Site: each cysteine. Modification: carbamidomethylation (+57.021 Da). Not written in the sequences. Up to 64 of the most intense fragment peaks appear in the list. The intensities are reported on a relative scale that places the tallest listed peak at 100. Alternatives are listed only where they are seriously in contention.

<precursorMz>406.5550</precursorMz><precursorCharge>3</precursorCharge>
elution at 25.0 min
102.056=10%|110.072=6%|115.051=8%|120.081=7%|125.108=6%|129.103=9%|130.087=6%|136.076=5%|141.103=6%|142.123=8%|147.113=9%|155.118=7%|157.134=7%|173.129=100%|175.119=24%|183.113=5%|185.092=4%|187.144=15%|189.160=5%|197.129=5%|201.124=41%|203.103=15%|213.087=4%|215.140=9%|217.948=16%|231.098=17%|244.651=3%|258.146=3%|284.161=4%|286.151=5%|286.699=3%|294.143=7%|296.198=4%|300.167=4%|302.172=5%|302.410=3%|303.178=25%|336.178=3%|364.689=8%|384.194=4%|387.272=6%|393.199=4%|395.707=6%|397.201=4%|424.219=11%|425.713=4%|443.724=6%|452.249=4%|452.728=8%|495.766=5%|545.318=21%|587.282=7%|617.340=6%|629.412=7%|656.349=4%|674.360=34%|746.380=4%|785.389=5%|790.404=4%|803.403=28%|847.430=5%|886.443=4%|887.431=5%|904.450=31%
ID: LSLTEEK[GG]QR 99%
PTMs: a diglycine remnant of ubiquitin on K7
Chemical formula: C50H88N16O19
Monoisotopic mass: 1216.6412 Da
Precursor mass error: +1.6 ppm
Matched intensity: 66%
Cleavages seen: 7 of 8
From protein: ATP-binding cassette sub-family D member 1 (ABCD1, P33897)
Residues: 690-698
Taxon: Homo sapiens
Peak labels: 102.056 imm(E), 173.129 a2, 175.119 y1, 183.113 b2-H2O, 187.144 LT-CO internal, 197.129 LT-H2O internal, 201.124 b2, 203.103 TE-CO internal, 213.087 TE-H2O internal, 215.140 LT internal, 231.098 TE internal, 284.161 SLT-H2O internal, 286.151 y2-NH3, 296.198 b3-H2O, 302.172 SLT internal, 303.178 y2, 393.199 y5-H2O(2+), 443.724 y6-H2O(2+), 452.728 y6(2+), 545.318 y3, 656.349 y4-H2O, 674.360 y4, 785.389 y5-H2O, 803.403 y5, 886.443 y6-H2O, 887.431 y6-NH3, 904.450 y6

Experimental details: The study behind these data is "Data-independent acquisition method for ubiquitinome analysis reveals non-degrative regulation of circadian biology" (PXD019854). The sample under study is from Homo sapiens. Experimental condition: strain: U2OS; material: cells; treatment: MG132 (proteasome inhibitor); dose: 10 µM; time: 4 h; medium: DMEM with 10% fetal bovine serum; extract: diGly (K-ε-GG) antibody enrichment; fraction: pool P2. The digesting enzyme was trypsin. The peptide ions were fragmented by HCD; the mass spectrometer was Q Exactive.